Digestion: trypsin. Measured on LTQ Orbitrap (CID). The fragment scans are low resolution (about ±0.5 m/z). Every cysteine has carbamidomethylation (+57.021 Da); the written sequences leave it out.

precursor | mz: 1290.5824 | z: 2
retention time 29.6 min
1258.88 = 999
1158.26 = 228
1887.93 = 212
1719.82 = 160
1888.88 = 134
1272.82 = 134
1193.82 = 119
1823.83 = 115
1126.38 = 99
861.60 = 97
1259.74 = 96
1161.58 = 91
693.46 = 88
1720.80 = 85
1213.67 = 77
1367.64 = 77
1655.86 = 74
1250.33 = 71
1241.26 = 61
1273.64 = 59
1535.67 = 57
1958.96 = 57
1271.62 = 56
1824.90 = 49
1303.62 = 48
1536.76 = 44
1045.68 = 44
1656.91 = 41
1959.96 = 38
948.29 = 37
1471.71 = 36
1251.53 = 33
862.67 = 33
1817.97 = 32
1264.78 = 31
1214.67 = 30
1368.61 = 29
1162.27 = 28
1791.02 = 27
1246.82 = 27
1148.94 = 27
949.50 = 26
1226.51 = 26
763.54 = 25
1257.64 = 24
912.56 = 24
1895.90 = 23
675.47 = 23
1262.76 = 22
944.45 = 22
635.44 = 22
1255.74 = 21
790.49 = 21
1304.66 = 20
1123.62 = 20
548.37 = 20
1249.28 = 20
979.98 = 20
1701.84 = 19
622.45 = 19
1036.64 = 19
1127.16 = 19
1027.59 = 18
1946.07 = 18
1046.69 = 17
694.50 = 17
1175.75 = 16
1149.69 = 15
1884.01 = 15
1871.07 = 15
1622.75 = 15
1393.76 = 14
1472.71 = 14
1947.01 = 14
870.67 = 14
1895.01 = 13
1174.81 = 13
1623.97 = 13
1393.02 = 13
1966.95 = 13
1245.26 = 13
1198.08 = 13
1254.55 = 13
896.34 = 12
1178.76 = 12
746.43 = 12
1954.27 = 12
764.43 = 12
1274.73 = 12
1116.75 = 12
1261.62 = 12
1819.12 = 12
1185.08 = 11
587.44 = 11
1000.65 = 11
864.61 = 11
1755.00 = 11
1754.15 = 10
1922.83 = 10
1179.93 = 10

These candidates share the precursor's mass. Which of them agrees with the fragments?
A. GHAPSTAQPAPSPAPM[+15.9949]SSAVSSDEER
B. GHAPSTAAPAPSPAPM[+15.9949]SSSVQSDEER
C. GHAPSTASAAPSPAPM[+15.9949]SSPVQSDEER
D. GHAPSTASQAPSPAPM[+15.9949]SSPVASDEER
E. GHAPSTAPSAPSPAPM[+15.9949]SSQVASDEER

Answer: B

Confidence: confident, 99%
What each peak is: 548.37 -> y4, 635.44 -> y5, 763.54 -> y6, 949.50 -> y8, 1123.62 -> y10, 1367.64 -> y12, 1535.67 -> y14, 1719.82 -> y16, 1887.93 -> y18, 944.45 -> y18++, 1958.96 -> y19, 1158.26 -> y23++, 1193.82 -> y24++, 693.46 -> b8, 790.49 -> b9, 861.60 -> b10, 1045.68 -> b12, 1213.67 -> b14, 1817.97 -> b20, 675.47 -> b8-H2O, 694.50 -> b8 isotope, 764.43 -> y6 isotope, 862.67 -> b10 isotope, 1046.69 -> b12 isotope, 1214.67 -> b14 isotope, 1368.61 -> y12 isotope, 1536.76 -> y14 isotope, 1720.80 -> y16 isotope, 1819.12 -> b20 isotope, 1888.88 -> y18 isotope, 1959.96 -> y19 isotope